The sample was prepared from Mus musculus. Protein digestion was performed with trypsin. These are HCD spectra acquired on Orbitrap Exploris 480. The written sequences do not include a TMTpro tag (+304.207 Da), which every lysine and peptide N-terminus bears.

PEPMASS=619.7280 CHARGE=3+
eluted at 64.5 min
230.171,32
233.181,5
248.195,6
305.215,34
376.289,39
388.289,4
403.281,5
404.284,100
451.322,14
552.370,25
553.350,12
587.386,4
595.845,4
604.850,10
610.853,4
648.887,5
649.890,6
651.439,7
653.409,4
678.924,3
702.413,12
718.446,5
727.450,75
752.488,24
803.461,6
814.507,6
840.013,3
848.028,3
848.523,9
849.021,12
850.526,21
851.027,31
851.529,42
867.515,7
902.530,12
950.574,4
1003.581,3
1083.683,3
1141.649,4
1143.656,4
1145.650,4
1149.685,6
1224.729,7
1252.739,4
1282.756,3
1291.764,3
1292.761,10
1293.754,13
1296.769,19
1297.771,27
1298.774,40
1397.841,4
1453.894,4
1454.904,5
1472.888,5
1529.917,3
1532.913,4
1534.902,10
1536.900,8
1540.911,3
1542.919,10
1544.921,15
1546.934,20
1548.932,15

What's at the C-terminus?
Residue: lysine (K).

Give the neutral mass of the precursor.
A neutral mass of 1856.162 Da follows from (m/z − 1.00728) × 3.

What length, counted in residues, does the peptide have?
9 residues.

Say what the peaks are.
451.322 y1 +K
552.370 y2 +T
651.439 y3 +V
752.488 y4 +T
867.515 y5 +D
678.924 y7^2+ +GK
1453.894 y8 +P
727.450 y8^2+
404.284 b1 +V
553.350 b5^2+
653.409 b7^2+ +TV
718.446 y8-H2O^2+
376.289 a1
587.386 internal-PGK
702.413 internal-PGKD
803.461 internal-PGKDT
902.530 internal-PGKDTV
305.215 intact tag
1454.904 y8 13C

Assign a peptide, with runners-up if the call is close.
VPGKDTVTK
Probability correct: 99%